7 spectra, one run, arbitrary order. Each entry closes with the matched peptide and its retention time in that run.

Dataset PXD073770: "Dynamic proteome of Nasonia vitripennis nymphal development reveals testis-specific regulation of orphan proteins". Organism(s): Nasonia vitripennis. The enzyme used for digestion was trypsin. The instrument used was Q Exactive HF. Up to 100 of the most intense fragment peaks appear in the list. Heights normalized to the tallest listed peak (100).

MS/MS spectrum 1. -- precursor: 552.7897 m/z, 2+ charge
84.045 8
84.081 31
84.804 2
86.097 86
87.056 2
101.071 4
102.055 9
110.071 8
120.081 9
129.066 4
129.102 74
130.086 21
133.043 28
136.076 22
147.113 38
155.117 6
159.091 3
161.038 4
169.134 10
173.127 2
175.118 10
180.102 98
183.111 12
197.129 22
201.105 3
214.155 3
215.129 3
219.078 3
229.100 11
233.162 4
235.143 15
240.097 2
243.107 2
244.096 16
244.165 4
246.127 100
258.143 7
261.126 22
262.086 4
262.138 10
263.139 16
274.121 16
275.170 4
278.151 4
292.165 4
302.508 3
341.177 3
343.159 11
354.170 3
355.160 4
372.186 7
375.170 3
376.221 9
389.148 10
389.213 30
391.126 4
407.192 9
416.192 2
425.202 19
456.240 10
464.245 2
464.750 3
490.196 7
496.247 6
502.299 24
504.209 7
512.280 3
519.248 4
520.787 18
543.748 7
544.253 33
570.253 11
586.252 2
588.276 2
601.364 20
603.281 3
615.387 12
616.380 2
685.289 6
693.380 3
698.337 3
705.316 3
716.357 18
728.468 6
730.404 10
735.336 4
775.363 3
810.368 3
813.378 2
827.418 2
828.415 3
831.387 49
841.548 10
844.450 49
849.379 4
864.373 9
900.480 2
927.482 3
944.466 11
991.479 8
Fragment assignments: y(1) = 147.113; y(2) = 275.170; y(3) = 389.213; y(4) = 502.299; y(5) = 601.364; y(6) = 730.404; y(7) = 844.450; y(8) = 991.479; y(8)^2+ = 496.247; b(2) = 261.126; b(3) = 375.170; b(4) = 504.209; b(5) = 603.281; b(6) = 716.357; y(1)-18 = 129.102; y(1)-17 = 130.086; y(2)-17 = 258.143; y(3)-17 = 372.186; y(7)-17 = 827.418; y(8)-64 = 927.482; y(8)-64^2+ = 464.245; b(2)-64 = 197.129; b(5)-17 = 586.252; b(7)-17 = 813.378; p-64^2+ = 520.787; int(NEV) = 343.159; int(M[+15.9949]NE) = 391.126; int(M[+15.9949]NEV) = 490.196; imm(E-18) = 84.045; imm(K-17) = 84.081; imm(L/I) = 86.097; imm(N) = 87.056; imm(Q) = 101.071; imm(E) = 102.055; y(8)-64^2+ 13C = 464.750
Candidates, best first: {"IM[+15.9949]NEVINQK": "99%"}
Probable second peptide in the scan: C[+57.0215]LDYKYDK [z=2] - y(2) = 262.138; b(2) = 274.121; b(3) = 389.148; y(3) = 425.202; y(6) = 831.387; y(7) = 944.466
Eluted at 22.4 min

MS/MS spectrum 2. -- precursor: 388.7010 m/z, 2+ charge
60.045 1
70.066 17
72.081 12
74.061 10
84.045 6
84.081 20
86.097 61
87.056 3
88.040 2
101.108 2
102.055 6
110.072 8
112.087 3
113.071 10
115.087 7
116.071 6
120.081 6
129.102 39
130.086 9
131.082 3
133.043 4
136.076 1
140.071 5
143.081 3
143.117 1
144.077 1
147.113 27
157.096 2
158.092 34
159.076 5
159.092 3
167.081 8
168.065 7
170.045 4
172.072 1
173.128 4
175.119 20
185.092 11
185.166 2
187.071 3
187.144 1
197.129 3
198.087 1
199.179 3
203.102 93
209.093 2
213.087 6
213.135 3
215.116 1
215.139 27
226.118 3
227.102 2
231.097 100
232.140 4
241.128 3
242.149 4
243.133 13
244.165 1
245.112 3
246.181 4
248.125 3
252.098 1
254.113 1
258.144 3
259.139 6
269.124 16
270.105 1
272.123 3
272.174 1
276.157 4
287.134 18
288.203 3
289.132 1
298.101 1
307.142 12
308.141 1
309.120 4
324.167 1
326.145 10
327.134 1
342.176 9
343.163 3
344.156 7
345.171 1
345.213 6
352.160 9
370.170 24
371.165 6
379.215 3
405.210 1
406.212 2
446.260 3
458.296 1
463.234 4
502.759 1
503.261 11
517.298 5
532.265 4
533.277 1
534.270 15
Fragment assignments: y(1) = 147.113; y(2) = 307.142; y(3) = 406.212; y(4) = 463.234; y(5) = 534.270; b(2) = 243.133; y(1)-18 = 129.102; y(1)-17 = 130.086; y(2)-18 = 289.132; a(2) = 215.139; imm(V) = 72.081; imm(E-18) = 84.045; imm(K-17) = 84.081; imm(L/I) = 86.097; imm(K) = 101.108; imm(E) = 102.055; imm(C(cam)) = 133.043
Candidates, best first: {"LEAGVC[+57.0215]K": "99%"}
Eluted at 16.2 min

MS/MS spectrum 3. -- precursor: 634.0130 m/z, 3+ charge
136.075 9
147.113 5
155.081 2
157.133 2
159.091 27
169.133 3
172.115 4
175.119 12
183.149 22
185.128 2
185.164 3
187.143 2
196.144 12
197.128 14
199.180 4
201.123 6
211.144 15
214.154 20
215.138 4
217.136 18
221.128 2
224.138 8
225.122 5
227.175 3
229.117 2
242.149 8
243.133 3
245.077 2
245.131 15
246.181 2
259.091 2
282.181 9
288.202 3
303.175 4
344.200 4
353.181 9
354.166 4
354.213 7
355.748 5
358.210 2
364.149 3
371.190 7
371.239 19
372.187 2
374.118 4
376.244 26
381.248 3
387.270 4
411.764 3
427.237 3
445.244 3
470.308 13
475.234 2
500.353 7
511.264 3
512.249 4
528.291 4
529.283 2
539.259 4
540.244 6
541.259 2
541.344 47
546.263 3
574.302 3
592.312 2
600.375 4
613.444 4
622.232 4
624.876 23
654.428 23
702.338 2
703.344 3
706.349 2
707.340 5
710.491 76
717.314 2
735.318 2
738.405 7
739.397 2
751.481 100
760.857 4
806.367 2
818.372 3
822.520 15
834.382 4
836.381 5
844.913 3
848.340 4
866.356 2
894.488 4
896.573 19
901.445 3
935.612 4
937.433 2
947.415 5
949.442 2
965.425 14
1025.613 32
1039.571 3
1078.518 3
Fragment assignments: y(1) = 175.119; y(3) = 371.239; y(4) = 470.308; y(5) = 541.344; y(6) = 654.428; y(7) = 751.481; y(7)^2+ = 376.244; y(8) = 822.520; y(8)^2+ = 411.764; b(2) = 245.131; b(3) = 344.200; b(4) = 445.244; b(5) = 592.312; b(6) = 707.340; b(7) = 836.381; b(8) = 965.425; b(9) = 1078.518; y(3)-17 = 354.213; b(4)-18 = 427.237; b(5)-18 = 574.302; b(7)-18 = 818.372; b(8)-18 = 947.415; a(2) = 217.136; a(8) = 937.433; int(LA-28) = 157.133; int(VP-28) = 169.133; int(PL-28) = 183.149; int(LA) = 185.128; int(VP) = 197.128; int(VT) = 201.123; int(PL) = 211.144; int(EL-28) = 215.138; int(EL-18) = 225.122; int(EL) = 243.133; int(DE) = 245.077; int(EE) = 259.091; int(LAP) = 282.181; int(TFD) = 364.149; int(DEE) = 374.118; int(PLAV) = 381.248
Candidates, best first: {"MLVTFDEELAPLAVPVR": "99%"}
Eluted at 85.4 min

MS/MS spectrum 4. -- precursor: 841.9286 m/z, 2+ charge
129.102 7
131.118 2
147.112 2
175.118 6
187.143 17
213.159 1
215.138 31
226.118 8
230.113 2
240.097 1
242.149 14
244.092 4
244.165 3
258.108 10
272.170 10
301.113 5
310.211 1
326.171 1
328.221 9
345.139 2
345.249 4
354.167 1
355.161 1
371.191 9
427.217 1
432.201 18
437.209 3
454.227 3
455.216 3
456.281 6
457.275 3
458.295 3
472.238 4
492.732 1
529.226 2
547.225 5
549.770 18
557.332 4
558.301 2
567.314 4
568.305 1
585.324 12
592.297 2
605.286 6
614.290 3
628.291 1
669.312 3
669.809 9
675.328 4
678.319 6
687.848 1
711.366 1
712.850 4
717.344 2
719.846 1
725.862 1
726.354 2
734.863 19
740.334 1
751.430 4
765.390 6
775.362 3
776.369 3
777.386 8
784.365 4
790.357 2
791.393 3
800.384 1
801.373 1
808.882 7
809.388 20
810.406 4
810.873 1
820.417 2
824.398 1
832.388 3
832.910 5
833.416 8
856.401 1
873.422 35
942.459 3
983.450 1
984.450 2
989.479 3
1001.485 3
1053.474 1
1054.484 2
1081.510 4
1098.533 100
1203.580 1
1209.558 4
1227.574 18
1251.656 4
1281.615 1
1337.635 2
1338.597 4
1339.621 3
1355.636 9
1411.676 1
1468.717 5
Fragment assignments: y(1) = 175.118; y(2) = 272.170; y(3) = 432.201; y(4) = 547.225; y(5) = 675.328; y(6) = 776.369; y(7) = 873.422; y(7)^2+ = 437.209; y(8) = 1001.485; y(9) = 1098.533; y(9)^2+ = 549.770; y(10) = 1227.574; y(10)^2+ = 614.290; y(11) = 1355.636; y(11)^2+ = 678.319; y(12) = 1468.717; y(12)^2+ = 734.863; b(2) = 215.138; b(3) = 328.221; b(4) = 456.281; b(5) = 585.324; b(11) = 1251.656; b(12) = 1411.676; y(7)-17 = 856.401; y(8)-17 = 984.450; y(8)-17^2+ = 492.732; y(9)-17 = 1081.510; y(10)-18 = 1209.558; y(10)-18^2+ = 605.286; y(11)-18 = 1337.635; y(11)-17 = 1338.597; y(11)-18^2+ = 669.312; y(11)-17^2+ = 669.809; y(12)-18^2+ = 725.862; y(12)-17^2+ = 726.354; b(3)-18 = 310.211; b(5)-18 = 567.314; a(2) = 187.143; p-17^2+ = 833.416; int(PQ) = 226.118; int(QE-28) = 230.113; int(QE-18) = 240.097; int(LQ) = 242.149; int(QE) = 258.108; int(QEP) = 355.161; int(LQE) = 371.191
Candidates, best first: {"TLLQEPQPTKDC[+57.0215]PR": "99%"}
Eluted at 31.6 min

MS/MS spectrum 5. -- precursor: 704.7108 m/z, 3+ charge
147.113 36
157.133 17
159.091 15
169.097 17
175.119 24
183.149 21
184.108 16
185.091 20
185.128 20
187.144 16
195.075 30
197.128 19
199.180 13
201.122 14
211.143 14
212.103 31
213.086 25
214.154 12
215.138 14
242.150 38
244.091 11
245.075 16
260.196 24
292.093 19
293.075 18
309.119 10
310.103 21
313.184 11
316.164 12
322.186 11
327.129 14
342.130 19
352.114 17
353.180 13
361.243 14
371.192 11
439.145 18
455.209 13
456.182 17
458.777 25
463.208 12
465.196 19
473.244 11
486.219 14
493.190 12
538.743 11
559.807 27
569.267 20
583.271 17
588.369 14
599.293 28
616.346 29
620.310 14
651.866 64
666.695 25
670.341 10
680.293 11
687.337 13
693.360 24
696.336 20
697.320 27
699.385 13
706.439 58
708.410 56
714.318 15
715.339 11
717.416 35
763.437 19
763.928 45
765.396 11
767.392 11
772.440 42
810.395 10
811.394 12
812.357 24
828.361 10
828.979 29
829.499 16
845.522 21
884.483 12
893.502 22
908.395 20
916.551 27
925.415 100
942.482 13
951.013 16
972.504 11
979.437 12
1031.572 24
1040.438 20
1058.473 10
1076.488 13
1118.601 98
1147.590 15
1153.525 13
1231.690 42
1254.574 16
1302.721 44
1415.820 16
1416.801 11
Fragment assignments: y(1) = 147.113; y(2) = 260.196; y(3) = 361.243; y(5) = 588.369; y(6) = 717.416; y(8) = 916.551; y(8)^2+ = 458.777; y(9) = 1031.572; y(10) = 1118.601; y(10)^2+ = 559.807; y(11) = 1231.690; y(11)^2+ = 616.346; y(12) = 1302.721; y(12)^2+ = 651.866; y(13) = 1415.820; y(13)^2+ = 708.410; y(14)^2+ = 772.440; y(15)^2+ = 828.979; y(16)^2+ = 893.502; y(17)^2+ = 951.013; y(18)^3+ = 666.695; b(2) = 212.103; b(3) = 327.129; b(6) = 697.320; b(7) = 810.395; y(14)-18^2+ = 763.437; y(14)-17^2+ = 763.928; y(16)-18^2+ = 884.483; b(2)-17 = 195.075; b(3)-18 = 309.119; b(3)-17 = 310.103; b(4)-17 = 439.145; b(6)-17 = 680.293; b(15)-17^2+ = 811.394; a(2) = 184.108; int(IA-28) = 157.133; int(PD-28) = 185.091; int(IA) = 185.128; int(LT-28) = 187.144; int(LT-18) = 197.128; int(IS) = 201.122; int(PD) = 213.086; int(LQ-28) = 214.154; int(LT) = 215.138; int(LQ) = 242.150; int(EN) = 244.091; int(DE) = 245.075; int(QIA) = 313.184; int(PDE) = 342.130; int(ELQ-18) = 353.180; int(ELQ) = 371.192; int(PDEL) = 455.209; int(DELQ) = 486.219; int(PDELQ) = 583.271
Candidates, best first: {"NPDELQIAISDAKENLTLK": "99%"}
Eluted at 79.1 min

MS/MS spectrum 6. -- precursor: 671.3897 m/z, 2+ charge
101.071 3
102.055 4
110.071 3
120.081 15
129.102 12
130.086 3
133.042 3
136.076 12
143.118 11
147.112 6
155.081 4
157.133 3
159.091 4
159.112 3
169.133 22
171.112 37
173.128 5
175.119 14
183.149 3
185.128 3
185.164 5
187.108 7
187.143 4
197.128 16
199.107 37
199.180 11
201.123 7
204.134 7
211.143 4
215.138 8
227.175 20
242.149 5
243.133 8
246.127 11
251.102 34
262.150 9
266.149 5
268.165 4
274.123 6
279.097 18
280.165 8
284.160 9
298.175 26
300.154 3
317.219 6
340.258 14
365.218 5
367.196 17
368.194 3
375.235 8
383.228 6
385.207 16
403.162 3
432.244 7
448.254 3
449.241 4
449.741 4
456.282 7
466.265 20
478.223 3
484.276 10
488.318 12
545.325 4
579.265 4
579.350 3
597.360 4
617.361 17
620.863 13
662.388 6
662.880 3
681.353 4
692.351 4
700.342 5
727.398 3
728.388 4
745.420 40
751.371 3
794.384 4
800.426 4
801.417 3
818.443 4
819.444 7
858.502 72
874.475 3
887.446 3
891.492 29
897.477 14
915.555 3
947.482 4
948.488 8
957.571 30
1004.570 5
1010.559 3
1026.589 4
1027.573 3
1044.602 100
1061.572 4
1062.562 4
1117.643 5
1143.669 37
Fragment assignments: y(1) = 175.119; y(2) = 262.150; y(3) = 375.235; y(4) = 488.318; y(5) = 617.361; y(6) = 745.420; y(7) = 858.502; y(8) = 957.571; y(9) = 1044.602; y(10) = 1143.669; y(11)^2+ = 620.863; b(2) = 199.107; b(3) = 298.175; b(4) = 385.207; b(5) = 484.276; b(6) = 597.360; y(6)-17 = 728.388; y(9)-18 = 1026.589; y(9)-17 = 1027.573; b(3)-18 = 280.165; b(4)-18 = 367.196; b(5)-18 = 466.265; b(6)-18 = 579.350; a(2) = 171.112; a(5) = 456.282; p-18^2+ = 662.388; p-17^2+ = 662.880; int(VS-28) = 159.112; int(PV-28) = 169.133; int(LS-28) = 173.128; int(VS) = 187.108; int(PV) = 197.128; int(LL-28) = 199.180; int(LS) = 201.123; int(EL-28) = 215.138; int(LL) = 227.175; int(LQ) = 242.149; int(EL) = 243.133; int(PVS-18) = 266.149; int(PVS) = 284.160; int(PVSV) = 383.228; imm(Q) = 101.071; imm(E) = 102.055
Candidates, best first: {"TPVSVLQELLSR": "99%"}
Probable second peptide in the scan: DYLEC[+57.0215]IIDLGK [z=2] - y(1) = 147.112; y(2) = 204.134; b(2) = 279.097; y(3) = 317.219; y(4) = 432.244; y(5) = 545.325; y(7) = 818.443; y(8) = 947.482
Eluted at 85.2 min

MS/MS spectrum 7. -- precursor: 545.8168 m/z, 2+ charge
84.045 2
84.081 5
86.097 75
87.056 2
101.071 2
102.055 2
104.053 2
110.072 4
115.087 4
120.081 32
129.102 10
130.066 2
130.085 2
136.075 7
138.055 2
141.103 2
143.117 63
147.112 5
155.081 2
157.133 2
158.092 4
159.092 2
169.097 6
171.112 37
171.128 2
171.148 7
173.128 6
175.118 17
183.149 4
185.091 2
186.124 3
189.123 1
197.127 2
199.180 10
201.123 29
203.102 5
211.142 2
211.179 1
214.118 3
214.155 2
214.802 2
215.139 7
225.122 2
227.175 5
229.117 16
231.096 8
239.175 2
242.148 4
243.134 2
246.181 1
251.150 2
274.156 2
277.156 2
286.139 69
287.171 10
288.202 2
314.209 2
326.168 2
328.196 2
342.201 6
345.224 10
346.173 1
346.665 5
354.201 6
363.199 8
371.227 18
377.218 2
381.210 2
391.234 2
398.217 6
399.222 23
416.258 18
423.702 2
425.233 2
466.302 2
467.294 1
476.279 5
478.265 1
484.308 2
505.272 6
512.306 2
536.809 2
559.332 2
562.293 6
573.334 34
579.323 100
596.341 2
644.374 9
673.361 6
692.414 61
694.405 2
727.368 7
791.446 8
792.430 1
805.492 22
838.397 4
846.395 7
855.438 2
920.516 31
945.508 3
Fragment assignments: y(1) = 175.118; y(2) = 288.202; y(3) = 345.224; y(4) = 416.258; y(5) = 579.323; y(7) = 805.492; y(8) = 920.516; b(2) = 171.112; b(3) = 286.139; b(4) = 399.222; b(5) = 512.306; y(1)-17 = 158.092; y(3)-17 = 328.196; y(5)-17 = 562.293; b(4)-18 = 381.210; a(2) = 143.117; a(4) = 371.227; a(5) = 484.308; p-18^2+ = 536.809; int(LI-28) = 199.180; int(LD-28) = 201.123; int(LI) = 227.175; int(LD) = 229.117; int(AGI) = 242.148; int(IY) = 277.156; int(LDL) = 342.201; imm(L/I) = 86.097; imm(Y) = 136.075
Candidates, best first: {"GLDLIYAGIR": "99%"}
Eluted at 75.4 min